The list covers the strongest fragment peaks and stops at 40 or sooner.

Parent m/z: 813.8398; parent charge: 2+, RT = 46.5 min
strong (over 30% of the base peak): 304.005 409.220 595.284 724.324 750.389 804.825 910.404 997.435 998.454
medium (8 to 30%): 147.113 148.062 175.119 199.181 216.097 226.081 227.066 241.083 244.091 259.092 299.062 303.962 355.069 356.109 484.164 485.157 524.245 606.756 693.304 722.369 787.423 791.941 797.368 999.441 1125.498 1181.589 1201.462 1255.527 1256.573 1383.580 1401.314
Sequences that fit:
* QDEEQSWEADYAR 99%
Formula: C68H95N19O28 | Precursor mass error: +3.5 ppm | Bond coverage: 9 of 12 | Species: Bos taurus
Peak annotations:
y8 997.435
p-H2O 2+ 804.825
y6 724.324
y7 910.404
y5 595.284
y3 409.220
y9 1125.498
b2 244.091
y1 175.119
b4-NH3 485.157
b2-NH3 227.066
b3-NH3 356.109
y4 524.245
b4-H2O 484.164
internal-EE 259.092
b2-H2O 226.081
internal-EE-H2O 241.083
y11 1383.580
a2 216.097

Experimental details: Material from Bos taurus was analysed. Proteolytic enzyme: trypsin. MS instrument: Q Exactive | fragmentation: HCD.